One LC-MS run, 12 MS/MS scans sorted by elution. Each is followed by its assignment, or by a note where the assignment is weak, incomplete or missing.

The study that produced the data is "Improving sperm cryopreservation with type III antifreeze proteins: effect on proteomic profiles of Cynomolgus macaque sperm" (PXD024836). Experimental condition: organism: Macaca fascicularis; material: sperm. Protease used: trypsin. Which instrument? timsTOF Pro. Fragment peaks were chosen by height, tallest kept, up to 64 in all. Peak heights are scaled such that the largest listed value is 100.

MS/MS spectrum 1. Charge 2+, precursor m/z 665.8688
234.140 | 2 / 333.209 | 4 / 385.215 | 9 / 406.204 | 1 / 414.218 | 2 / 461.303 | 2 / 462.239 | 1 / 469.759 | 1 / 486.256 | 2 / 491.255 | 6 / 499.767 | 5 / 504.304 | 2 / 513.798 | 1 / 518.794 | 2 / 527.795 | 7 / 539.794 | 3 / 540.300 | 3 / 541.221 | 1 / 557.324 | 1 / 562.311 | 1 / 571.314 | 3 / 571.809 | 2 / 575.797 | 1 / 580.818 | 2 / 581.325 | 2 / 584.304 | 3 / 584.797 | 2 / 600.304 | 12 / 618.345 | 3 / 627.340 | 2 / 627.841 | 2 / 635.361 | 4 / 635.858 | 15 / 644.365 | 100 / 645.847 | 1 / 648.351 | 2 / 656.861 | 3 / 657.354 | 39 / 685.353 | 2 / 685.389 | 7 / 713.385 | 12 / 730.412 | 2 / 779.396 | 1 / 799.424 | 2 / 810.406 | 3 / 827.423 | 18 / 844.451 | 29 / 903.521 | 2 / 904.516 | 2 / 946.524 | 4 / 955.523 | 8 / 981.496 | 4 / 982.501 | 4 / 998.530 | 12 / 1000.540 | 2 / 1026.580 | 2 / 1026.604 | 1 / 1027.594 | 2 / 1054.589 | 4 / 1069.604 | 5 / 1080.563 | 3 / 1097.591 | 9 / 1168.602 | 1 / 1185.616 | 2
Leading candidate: RIDTNLNK[+43.0058]VSK (90%)
Error: -10.1 ppm | Share of listed intensity explained: 44% | Bonds covered: 7 of 10 | Residues the ladder does not order: R1-D3, S10-K11
Ions assigned:
m/z 234.14: y2
m/z 333.21: y3
m/z 504.30: y4
m/z 618.35: y5
m/z 946.52: y8
m/z 385.22: b3
m/z 486.26: b4
m/z 600.30: b5
m/z 713.39: b6
m/z 827.42: b7
m/z 414.22: b7²⁺
m/z 998.53: b8
m/z 499.77: b8²⁺
m/z 1097.59: b9
m/z 810.41: b7-NH3
m/z 981.50: b8-NH3
m/z 491.26: b8-NH3²⁺
m/z 1080.56: b9-NH3
m/z 540.30: b9-H2O²⁺
m/z 584.30: b10-NH3²⁺
m/z 685.39: a6
m/z 1069.60: a9
m/z 656.86: prec-H2O²⁺
m/z 657.35: prec-NH3²⁺
m/z 982.50: b8-NH3 13C

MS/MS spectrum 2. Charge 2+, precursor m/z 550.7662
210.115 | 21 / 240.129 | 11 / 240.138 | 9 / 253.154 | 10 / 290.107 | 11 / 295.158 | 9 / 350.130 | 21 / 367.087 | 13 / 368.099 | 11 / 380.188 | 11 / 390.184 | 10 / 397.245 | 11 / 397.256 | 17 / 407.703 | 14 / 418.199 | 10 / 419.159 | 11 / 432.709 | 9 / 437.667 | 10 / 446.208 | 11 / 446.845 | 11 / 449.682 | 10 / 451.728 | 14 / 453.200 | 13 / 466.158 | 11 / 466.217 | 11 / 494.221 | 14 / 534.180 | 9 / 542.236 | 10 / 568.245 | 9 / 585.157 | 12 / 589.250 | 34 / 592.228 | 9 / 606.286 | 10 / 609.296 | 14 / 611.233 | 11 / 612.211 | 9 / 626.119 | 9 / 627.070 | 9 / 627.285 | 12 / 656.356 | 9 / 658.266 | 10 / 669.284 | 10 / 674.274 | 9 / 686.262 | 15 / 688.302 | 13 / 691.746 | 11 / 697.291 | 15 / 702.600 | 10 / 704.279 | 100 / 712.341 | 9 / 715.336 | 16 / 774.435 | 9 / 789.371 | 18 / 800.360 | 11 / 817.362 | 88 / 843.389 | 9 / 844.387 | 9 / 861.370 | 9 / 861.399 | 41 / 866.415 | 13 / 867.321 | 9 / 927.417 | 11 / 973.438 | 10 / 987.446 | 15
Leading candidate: LGSFSDD[-18.0106]LHK (30%); alternatively LGS[-18.0106]FSDDLHK (25%); alternatively LGSFSD[-18.0106]DLHK (25%); alternatively LGSFS[-18.0106]DDLHK (5%)
The fragments leave the site open.
Ions assigned for the leading candidate:
m/z 397.26: y3
m/z 609.30: y5
m/z 843.39: y7
m/z 987.45: y9
m/z 494.22: y9²⁺
m/z 704.28: b7
m/z 817.36: b8
m/z 240.14: b3-H2O
m/z 589.25: b6-H2O
m/z 686.26: b7-H2O
m/z 789.37: a8
m/z 350.13: internal FSD
m/z 844.39: y7 13C

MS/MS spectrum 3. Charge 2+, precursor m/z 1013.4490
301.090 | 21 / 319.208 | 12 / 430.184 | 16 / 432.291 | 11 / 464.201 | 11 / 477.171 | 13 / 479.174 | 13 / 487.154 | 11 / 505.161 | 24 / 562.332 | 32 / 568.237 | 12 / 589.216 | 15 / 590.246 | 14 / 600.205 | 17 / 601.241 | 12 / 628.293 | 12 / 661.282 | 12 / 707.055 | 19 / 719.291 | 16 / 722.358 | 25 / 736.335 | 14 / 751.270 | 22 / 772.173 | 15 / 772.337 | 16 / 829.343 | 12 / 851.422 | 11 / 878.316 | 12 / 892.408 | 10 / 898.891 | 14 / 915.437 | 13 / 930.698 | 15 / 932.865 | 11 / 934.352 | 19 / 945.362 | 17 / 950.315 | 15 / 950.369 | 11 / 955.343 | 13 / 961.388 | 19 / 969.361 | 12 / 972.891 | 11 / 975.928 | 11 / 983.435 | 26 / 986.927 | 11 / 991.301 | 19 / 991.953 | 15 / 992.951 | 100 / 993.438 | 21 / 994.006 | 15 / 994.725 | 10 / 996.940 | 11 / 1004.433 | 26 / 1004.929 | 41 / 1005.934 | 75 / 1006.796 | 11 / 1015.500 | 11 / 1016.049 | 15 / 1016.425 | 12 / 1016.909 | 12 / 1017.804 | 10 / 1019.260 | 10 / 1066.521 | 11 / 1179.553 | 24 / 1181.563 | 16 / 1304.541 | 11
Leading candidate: GEGTC[+57.0215]ITQNSQQC[+57.0215]MLK[+43.0058]K (35%); alternatively GEGTC[+57.0215]ITQNSQQC[+57.0215]MLKK[+43.0058] (5%)
The fragments leave the site open.
Ions assigned for the leading candidate:
m/z 562.33: y4
m/z 722.36: y5
m/z 1179.55: y9
m/z 505.16: b5
m/z 719.29: b7
m/z 961.39: b9
m/z 1304.54: b12
m/z 975.93: y16-H2O²⁺
m/z 487.15: b5-H2O
m/z 829.34: b8-H2O
m/z 477.17: a5
m/z 1004.43: prec-H2O²⁺
m/z 1004.93: prec-NH3²⁺

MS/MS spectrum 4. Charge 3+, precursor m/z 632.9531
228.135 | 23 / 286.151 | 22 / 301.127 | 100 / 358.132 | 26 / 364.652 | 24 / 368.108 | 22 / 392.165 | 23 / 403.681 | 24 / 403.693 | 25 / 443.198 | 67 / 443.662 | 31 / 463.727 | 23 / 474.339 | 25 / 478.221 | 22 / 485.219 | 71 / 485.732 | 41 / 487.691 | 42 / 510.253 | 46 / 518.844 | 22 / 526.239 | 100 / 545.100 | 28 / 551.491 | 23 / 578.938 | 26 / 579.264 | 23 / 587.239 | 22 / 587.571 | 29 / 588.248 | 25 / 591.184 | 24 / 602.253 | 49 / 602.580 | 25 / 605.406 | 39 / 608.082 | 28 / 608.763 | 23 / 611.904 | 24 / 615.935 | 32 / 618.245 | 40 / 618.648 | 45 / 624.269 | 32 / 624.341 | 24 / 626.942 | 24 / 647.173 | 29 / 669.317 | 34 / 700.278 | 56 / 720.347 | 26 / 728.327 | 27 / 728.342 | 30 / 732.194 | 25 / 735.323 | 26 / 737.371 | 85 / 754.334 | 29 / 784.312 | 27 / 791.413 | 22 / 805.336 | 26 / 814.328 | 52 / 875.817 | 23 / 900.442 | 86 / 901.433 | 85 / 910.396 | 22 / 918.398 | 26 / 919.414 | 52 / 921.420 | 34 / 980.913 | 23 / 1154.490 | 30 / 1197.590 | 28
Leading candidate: no reliable match

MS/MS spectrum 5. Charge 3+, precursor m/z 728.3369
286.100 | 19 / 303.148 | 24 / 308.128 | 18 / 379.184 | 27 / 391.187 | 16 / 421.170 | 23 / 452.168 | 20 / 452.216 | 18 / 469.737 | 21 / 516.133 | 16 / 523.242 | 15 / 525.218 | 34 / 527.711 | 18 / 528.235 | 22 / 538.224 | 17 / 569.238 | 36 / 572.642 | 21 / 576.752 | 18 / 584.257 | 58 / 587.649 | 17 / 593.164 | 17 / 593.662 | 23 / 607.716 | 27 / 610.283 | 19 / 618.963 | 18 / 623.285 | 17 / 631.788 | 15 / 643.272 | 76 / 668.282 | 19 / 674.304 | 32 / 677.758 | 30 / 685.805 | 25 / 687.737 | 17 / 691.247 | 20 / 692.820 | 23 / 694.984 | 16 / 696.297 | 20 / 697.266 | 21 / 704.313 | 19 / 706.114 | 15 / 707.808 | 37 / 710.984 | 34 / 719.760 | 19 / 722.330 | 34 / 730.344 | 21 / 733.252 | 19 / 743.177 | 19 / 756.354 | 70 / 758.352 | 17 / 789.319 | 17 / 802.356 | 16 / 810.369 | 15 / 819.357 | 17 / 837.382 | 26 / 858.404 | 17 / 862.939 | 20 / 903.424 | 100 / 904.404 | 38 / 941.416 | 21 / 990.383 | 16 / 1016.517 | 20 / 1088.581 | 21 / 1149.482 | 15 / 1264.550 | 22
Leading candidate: C[+57.0215]GIHTGPLEDSLFLDHSER (90%)
Error: -10.3 ppm | Share of listed intensity explained: 34% | Bonds covered: 8 of 18 | Residues the ladder does not order: C1-H4, G6-L8, E9-S11, D15-H16, S17-R19
Ions assigned:
m/z 391.19: y3
m/z 643.27: y5
m/z 756.35: y6
m/z 903.42: y7
m/z 452.22: y7²⁺
m/z 1016.52: y8
m/z 674.30: y11²⁺
m/z 858.40: y15²⁺
m/z 569.24: b5
m/z 584.26: b11²⁺
m/z 1149.48: b11-H2O
m/z 631.79: b12-H2O²⁺
m/z 303.15: a3
m/z 722.33: prec-H2O³⁺

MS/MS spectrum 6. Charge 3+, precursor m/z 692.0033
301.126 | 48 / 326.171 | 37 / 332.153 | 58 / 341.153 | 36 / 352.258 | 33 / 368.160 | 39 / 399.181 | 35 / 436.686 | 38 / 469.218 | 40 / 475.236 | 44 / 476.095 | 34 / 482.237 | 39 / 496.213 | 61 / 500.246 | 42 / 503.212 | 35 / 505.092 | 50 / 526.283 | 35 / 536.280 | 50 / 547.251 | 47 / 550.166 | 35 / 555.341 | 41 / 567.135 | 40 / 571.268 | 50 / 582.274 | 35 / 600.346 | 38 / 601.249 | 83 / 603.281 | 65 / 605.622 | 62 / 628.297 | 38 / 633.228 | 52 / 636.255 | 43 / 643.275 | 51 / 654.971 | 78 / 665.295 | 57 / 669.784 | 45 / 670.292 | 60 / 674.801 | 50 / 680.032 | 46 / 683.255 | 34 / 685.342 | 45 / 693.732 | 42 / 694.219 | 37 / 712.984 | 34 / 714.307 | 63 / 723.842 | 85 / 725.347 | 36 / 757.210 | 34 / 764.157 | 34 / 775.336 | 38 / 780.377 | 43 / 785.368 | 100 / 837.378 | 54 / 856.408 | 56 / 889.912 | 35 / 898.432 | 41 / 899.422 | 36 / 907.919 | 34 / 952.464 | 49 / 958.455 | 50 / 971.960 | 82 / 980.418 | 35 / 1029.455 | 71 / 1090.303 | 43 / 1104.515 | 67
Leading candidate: LFQ[-17.0265]QQQLTFTAALEHC[+57.0215]R (15%); alternatively LFQQ[-17.0265]QQLTFTAALEHC[+57.0215]R (15%); alternatively LFQQQ[-17.0265]QLTFTAALEHC[+57.0215]R (5%)
The fragments leave the site open.
Ions assigned for the leading candidate:
m/z 601.25: y4
m/z 301.13: y4²⁺
m/z 785.37: y6
m/z 856.41: y7
m/z 1104.52: y9
m/z 603.28: y10²⁺
m/z 723.84: y12²⁺
m/z 500.25: b4
m/z 628.30: b5
m/z 898.43: y15-H2O²⁺
m/z 971.96: y16-H2O²⁺
m/z 482.24: b4-H2O
m/z 952.46: b8-H2O
m/z 496.21: internal Q[-17.0265]QQQ

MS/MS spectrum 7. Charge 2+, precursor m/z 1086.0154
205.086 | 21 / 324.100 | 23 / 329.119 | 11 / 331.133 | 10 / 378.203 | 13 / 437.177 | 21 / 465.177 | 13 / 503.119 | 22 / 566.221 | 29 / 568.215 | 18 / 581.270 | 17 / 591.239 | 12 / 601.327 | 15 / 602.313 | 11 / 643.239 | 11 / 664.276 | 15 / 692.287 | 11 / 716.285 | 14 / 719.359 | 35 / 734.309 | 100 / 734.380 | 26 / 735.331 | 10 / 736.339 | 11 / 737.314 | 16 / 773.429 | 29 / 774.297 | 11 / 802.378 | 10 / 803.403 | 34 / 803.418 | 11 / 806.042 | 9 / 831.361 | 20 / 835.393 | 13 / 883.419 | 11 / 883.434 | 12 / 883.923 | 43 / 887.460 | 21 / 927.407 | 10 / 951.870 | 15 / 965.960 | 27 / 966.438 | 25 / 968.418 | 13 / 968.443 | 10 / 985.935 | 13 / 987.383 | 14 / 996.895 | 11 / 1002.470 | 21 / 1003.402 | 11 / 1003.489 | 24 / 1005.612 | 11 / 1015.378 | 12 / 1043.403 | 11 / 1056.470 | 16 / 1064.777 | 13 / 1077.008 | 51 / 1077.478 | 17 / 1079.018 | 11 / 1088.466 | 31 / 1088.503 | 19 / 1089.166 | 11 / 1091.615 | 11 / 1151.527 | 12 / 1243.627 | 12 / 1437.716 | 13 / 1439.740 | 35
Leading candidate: EIYC[+57.0215]PAPPQIDN[+0.9840]GIIQGER (90%)
Error: -9.3 ppm | Share of listed intensity explained: 34% | Bonds covered: 9 of 18 | Residues the ladder does not order: E1-Y3, P5-A6, N12-I14, I15-R19
Ions assigned:
m/z 602.31: y5
m/z 887.46: y8
m/z 1002.47: y9
m/z 1243.63: y11
m/z 1437.72: y13
m/z 719.36: y13²⁺
m/z 803.42: y15²⁺
m/z 883.43: y16²⁺
m/z 566.22: b4
m/z 734.31: b6
m/z 831.36: b7
m/z 1056.47: b9
m/z 716.29: b6-H2O
m/z 1151.53: b10-H2O
m/z 378.20: a3
m/z 1077.01: prec-H2O²⁺
m/z 1077.48: prec-NH3²⁺

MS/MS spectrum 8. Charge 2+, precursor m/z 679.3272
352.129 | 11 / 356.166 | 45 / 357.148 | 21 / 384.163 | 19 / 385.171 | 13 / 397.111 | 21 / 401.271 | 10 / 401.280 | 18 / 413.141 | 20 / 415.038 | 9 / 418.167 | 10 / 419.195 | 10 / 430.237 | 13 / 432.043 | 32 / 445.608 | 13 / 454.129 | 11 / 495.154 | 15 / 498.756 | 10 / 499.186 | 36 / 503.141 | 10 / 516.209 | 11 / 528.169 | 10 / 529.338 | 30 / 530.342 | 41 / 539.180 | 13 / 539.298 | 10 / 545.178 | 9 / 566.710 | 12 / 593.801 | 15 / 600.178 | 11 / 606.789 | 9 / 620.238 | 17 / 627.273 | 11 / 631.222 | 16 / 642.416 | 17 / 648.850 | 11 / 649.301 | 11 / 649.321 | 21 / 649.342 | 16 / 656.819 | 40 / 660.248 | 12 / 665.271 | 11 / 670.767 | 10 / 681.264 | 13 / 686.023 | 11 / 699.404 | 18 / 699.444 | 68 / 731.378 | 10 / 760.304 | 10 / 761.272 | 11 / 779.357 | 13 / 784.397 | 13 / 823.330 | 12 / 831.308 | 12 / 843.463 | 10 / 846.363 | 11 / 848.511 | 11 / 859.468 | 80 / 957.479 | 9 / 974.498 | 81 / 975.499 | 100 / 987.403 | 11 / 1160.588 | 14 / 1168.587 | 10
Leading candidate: NT[-18.0106]WDC[+57.0215]GLQILR (85%)
Error: -15.5 ppm | Share of listed intensity explained: 35% | Bonds covered: 7 of 10 | Residues the ladder does not order: N1-T2, I9-R11
Ions assigned:
m/z 401.28: y3
m/z 529.34: y4
m/z 642.42: y5
m/z 699.44: y6
m/z 859.47: y7
m/z 430.24: y7²⁺
m/z 974.50: y8
m/z 1160.59: y9
m/z 384.16: b3
m/z 499.19: b4
m/z 957.48: y8-NH3
m/z 356.17: a3

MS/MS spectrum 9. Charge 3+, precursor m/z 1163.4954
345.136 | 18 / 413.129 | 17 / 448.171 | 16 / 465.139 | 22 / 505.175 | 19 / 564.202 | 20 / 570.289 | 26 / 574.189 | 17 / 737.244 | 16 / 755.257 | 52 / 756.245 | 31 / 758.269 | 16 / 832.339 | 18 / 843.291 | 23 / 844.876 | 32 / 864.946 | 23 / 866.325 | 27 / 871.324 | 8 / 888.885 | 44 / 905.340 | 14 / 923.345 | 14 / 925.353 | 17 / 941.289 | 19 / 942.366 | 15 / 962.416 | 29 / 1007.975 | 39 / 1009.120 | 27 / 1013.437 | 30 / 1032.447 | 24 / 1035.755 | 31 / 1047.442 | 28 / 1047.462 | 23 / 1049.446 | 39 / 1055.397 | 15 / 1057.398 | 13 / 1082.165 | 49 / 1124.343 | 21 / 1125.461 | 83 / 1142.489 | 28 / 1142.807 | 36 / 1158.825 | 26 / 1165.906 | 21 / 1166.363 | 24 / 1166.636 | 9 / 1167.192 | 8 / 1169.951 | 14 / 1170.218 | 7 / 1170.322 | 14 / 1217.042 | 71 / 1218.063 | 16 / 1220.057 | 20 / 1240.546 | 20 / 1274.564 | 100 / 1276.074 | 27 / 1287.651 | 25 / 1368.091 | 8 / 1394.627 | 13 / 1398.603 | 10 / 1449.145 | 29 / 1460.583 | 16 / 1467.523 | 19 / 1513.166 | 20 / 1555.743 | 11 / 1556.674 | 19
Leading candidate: SC[+57.0215]ESQYSVN[+0.9840]PELATM[+15.9949]SYFHPSEGVSDTSFSK (35%); alternatively SC[+57.0215]ESQYSVNPELATM[+15.9949]SYFHPSEGVSDTSFSK at M+1 (10%)
Ions assigned for the leading candidate:
m/z 1240.55: y12
m/z 1047.46: y19²⁺
m/z 1217.04: y22²⁺
m/z 1274.56: y23²⁺
m/z 1449.15: y26²⁺
m/z 1513.17: y27²⁺
m/z 1556.67: y28²⁺
m/z 755.26: b6
m/z 1460.58: b26²⁺
m/z 574.19: b5-H2O
m/z 737.24: b6-H2O
m/z 923.35: b8-H2O
m/z 345.14: internal ESQ

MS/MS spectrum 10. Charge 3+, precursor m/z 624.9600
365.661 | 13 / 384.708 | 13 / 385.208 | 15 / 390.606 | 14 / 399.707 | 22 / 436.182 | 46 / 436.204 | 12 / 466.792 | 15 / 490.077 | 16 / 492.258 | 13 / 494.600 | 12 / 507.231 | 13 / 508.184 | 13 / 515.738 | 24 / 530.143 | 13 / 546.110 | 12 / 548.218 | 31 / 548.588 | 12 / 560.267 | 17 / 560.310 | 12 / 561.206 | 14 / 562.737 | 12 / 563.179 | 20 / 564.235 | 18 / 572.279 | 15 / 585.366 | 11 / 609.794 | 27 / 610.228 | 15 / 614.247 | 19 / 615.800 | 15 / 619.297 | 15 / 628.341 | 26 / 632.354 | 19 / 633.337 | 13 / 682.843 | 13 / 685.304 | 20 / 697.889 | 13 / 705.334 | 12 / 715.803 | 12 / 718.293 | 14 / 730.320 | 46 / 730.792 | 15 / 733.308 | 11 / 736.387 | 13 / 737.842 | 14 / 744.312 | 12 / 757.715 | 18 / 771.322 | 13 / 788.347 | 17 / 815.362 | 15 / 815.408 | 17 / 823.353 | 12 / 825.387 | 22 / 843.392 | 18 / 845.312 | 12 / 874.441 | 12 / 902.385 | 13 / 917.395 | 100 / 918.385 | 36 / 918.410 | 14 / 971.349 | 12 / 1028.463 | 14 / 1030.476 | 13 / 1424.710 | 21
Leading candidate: DKEVEELLQ[-17.0265]EIQC[+57.0215]EK (35%)
Ions assigned:
m/z 436.18: y3
m/z 564.24: y4
m/z 917.40: y7
m/z 1030.48: y8
m/z 515.74: y8²⁺
m/z 572.28: y9²⁺
m/z 815.36: y13²⁺
m/z 730.32: b6
m/z 365.66: b6²⁺
m/z 843.39: b7
m/z 788.35: y6-H2O
m/z 507.23: y8-NH3²⁺
m/z 825.39: b7-H2O
m/z 815.41: a7
m/z 619.30: prec-NH3³⁺

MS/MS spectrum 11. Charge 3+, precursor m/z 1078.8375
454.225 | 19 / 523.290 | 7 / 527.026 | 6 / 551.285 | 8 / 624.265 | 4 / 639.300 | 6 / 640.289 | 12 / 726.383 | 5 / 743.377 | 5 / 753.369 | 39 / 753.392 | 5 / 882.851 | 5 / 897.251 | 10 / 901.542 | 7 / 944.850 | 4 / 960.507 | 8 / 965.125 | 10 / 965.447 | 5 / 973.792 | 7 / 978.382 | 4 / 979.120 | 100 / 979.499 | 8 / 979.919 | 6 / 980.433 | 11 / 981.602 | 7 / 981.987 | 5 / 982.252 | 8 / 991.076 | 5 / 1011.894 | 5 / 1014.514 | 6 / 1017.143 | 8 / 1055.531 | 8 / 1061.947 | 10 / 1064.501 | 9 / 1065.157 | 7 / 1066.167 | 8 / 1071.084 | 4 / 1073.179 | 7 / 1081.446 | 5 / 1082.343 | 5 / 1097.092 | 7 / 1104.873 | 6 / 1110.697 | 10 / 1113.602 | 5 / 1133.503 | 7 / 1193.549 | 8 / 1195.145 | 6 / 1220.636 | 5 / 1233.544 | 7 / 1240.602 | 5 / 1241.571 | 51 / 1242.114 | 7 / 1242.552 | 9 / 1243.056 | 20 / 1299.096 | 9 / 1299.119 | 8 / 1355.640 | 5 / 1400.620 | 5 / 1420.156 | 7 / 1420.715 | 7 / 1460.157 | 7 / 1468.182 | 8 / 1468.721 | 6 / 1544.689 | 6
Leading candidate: unidentified

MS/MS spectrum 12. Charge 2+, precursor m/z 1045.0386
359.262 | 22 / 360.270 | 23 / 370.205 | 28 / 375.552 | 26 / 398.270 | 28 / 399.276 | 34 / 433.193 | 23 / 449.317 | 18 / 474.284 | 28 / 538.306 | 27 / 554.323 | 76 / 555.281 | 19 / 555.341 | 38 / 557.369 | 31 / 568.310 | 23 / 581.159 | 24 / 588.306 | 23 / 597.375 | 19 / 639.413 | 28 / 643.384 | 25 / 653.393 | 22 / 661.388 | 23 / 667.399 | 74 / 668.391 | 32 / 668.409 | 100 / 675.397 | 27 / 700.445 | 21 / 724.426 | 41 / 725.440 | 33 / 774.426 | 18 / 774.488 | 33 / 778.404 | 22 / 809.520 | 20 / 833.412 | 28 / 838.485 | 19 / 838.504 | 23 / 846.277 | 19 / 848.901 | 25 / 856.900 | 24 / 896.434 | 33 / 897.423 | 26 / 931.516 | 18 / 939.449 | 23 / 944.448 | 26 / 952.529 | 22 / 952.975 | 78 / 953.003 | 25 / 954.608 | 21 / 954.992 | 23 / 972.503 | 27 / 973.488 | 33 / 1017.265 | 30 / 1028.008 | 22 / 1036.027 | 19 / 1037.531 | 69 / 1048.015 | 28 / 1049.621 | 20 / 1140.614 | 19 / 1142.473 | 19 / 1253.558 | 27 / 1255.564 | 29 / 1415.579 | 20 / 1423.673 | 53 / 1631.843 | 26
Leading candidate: AILQQLGLN[+0.9840]STC[+57.0215]DDSILVK (50%)
Ions assigned:
m/z 359.26: y3
m/z 896.43: y16²⁺
m/z 952.98: y17²⁺
m/z 554.32: b5
m/z 724.43: b7
m/z 952.53: b9
m/z 1140.61: b11
m/z 1036.03: prec-H2O²⁺